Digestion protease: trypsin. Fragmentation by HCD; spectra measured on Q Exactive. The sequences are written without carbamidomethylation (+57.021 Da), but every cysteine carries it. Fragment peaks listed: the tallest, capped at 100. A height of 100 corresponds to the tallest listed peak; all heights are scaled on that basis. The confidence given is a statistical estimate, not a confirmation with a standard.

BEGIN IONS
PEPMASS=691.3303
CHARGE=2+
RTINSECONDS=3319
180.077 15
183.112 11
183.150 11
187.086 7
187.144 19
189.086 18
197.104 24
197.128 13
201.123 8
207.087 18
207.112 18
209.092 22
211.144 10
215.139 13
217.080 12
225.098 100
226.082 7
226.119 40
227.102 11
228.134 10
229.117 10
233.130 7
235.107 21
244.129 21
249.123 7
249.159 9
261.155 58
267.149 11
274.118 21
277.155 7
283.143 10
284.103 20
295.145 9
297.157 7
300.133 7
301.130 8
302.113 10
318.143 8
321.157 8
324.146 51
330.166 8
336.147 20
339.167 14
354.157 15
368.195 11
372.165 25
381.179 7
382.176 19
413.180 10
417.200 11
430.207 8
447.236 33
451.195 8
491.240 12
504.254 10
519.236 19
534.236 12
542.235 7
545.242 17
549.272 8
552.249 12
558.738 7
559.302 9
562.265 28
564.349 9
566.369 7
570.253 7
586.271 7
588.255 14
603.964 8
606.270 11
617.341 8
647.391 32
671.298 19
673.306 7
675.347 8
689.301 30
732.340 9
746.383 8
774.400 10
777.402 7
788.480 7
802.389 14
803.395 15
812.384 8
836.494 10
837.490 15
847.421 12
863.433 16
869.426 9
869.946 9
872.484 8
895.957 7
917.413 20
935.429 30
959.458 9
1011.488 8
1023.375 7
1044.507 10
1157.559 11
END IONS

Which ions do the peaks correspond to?
y2 = 261.155 | y3 = 447.236 | y4 = 562.265 | y5 = 675.347 | y7 = 863.433 | y9 = 1157.559 | b2 = 225.098 | b3 = 372.165 | b4 = 519.236 | b5 = 606.270 | b6(2+) = 354.157 | b8 = 935.429 | y2-17 = 244.129 | y3-17 = 430.207 | y4-17 = 545.242 | b2-18 = 207.087 | b5-18 = 588.255 | b6-18 = 689.301 | b7-18 = 802.389 | b8-18 = 917.413 | b9-18(2+) = 552.249 | a2 = 197.104 | a4 = 491.240 | internal TID = 330.166 | internal SFF = 382.176 | internal STID = 417.200 | b7-18 iso1 = 803.395

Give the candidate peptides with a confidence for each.
HSFFSTIDWNK
Match confidence: almost certain, 99%

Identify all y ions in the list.
y2, y3, y4, y5, y7 and y9.

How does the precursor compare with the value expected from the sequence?
We calculate m/z 691.3304, so the error is -0.1 ppm.